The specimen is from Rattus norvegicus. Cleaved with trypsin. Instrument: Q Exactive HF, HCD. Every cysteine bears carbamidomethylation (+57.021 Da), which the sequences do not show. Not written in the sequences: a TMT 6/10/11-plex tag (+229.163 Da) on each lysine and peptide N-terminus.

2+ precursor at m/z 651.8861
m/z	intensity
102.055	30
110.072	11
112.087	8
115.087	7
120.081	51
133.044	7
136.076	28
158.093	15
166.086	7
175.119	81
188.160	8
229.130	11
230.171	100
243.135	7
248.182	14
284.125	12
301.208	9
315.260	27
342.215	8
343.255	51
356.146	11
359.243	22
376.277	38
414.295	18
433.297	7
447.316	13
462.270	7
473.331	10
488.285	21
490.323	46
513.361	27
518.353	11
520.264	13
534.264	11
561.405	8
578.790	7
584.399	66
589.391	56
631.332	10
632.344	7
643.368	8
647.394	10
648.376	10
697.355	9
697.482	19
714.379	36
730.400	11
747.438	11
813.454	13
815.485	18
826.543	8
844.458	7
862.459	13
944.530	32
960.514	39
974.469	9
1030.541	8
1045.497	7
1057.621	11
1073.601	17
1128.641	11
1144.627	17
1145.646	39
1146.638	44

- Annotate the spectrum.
  175.119 [y1+ +R], 359.243 [y3+ +LA], 488.285 [y4+ +E], 714.379 [y6+ +PE], 813.454 [y7+ +V], 960.514 [y8+ +F], 343.255 [b1+ +L], 490.323 [b2+ +F], 589.391 [b3+ +V], 815.485 [b5+ +PE], 944.530 [b6+ +E], 1057.621 [b7+ +L], 1128.641 [b8+ +A], 158.093 [y1-NH3+], 229.130 [y2-NH3+], 342.215 [y3-NH3+], 697.355 [y6-NH3+], 315.260 [a1+], 561.405 [a3+], 643.368 [prec-NH3++], 243.135 [int(EL)], 356.146 [int(PEE)], 102.055 [E immonium], 112.087 [R-NH3 immonium], 120.081 [F immonium], 230.171 [cleaved tag]

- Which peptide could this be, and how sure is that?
  LFVPEELAR [99%]

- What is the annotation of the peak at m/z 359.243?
  The peak at m/z 359.243 is assigned to y3+, which represents the last 3 residues (LAR), charge 1+.